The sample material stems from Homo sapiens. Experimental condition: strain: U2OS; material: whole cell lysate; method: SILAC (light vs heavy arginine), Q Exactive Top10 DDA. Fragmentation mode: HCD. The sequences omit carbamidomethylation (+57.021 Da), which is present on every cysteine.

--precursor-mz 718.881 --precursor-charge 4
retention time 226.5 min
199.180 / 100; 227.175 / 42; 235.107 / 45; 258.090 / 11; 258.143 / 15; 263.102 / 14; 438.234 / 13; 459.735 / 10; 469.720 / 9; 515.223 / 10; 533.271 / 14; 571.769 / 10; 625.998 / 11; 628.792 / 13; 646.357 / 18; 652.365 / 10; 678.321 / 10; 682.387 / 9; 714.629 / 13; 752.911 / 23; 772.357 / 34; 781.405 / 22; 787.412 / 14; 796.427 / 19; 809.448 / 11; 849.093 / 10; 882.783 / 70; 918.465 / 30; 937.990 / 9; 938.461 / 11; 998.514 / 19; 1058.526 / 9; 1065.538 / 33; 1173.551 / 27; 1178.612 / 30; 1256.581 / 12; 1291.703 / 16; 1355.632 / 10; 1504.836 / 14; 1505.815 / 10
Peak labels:
- y3 +YQK, 438.234
- y5 +TL, 652.365
- y6 +E, 781.405
- y7 +H, 918.465
- y7(2+), 459.735
- y8 +F, 1065.538
- y8(2+), 533.271
- y9 +L, 1178.612
- y10 +I, 1291.703
- y10(2+), 646.357
- y13 +GGV, 1504.836
- y13(2+), 752.911
- y14(2+) +I, 809.448
- y16(2+) +PC, 937.990
- y22(3+), 849.093
- y23(3+) +T, 882.783
- b2 +LL, 227.175
- b9, 998.514
- y2-NH3, 258.143
- a2, 199.180
- precursor-NH3(4+), 714.629
- internal-PC, 258.090
- internal-FHET, 515.223
Peptide matches: {"LLTADDRVNPCIGGVILFHETLYQK": 0.99}
Modified residues: only the fixed ones
Monoisotopic mass: 2871.4953 Da
Protein: Fructose-bisphosphate aldolase A (ALDOA, P04075)
Position in protein: 63-87
Organism: Homo sapiens
Residues whose order the peaks leave open: A4-N9, P10-C11, G13-V15, T21-L22, Y23-K25